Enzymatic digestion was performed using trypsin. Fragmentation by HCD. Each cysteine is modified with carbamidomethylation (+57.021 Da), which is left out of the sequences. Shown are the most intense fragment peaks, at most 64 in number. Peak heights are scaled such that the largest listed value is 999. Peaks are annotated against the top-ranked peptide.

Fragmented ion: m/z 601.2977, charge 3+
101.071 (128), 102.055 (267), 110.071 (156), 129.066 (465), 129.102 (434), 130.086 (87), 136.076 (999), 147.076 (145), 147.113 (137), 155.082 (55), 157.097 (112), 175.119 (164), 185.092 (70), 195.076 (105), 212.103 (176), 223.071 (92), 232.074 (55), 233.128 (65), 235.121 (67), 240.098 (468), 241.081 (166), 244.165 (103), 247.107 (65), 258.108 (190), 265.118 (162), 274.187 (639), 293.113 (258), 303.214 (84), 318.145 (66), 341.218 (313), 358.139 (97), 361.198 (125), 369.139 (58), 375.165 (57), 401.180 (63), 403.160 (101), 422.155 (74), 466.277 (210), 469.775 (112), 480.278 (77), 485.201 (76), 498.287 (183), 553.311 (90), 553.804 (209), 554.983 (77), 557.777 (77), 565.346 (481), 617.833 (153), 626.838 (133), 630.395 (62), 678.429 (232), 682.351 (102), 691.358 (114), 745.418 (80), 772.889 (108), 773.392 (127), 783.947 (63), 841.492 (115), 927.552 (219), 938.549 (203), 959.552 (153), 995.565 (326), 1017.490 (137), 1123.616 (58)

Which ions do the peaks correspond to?
| m/z | ion |
|---|---|
| 101.07 | imm(Q) |
| 102.06 | a1 |
| 129.10 | y1-H2O |
| 130.09 | y1-NH3 |
| 136.08 | imm(Y) |
| 147.11 | y1 |
| 155.08 | int GP |
| 240.10 | b2-H2O |
| 241.08 | b2-NH3 |
| 258.11 | b2 |
| 265.12 | int YE-CO |
| 293.11 | int YE |
| 303.21 | y2 |
| 318.15 | int GPY |
| 403.16 | b3-H2O |
| 422.16 | int YEE |
| 466.28 | y3 |
| 469.78 | y7 2+ |
| 498.29 | y8 2+ |
| 553.80 | y9-NH3 2+ |
| 565.35 | y4 |
| 617.83 | y10-H2O 2+ |
| 626.84 | y10 2+ |
| 678.43 | y5 |
| 682.35 | y11-H2O 2+ |
| 691.36 | y11 2+ |
| 772.89 | y12 2+ |
| 773.39 | y12 2+ iso1 |
| 841.49 | y6 |
| 938.55 | y7 |
| 995.57 | y8 |
| 1123.62 | y9 |

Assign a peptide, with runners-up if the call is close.
EQYEEQGPYIVYRK [99%]

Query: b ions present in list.
b2.

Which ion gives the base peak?
The m/z 136.076 peak is imm(Y), meaning the immonium ion of tyrosine.

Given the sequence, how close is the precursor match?
Taking 601.2967 as the calculated m/z, the error equals +1.7 ppm.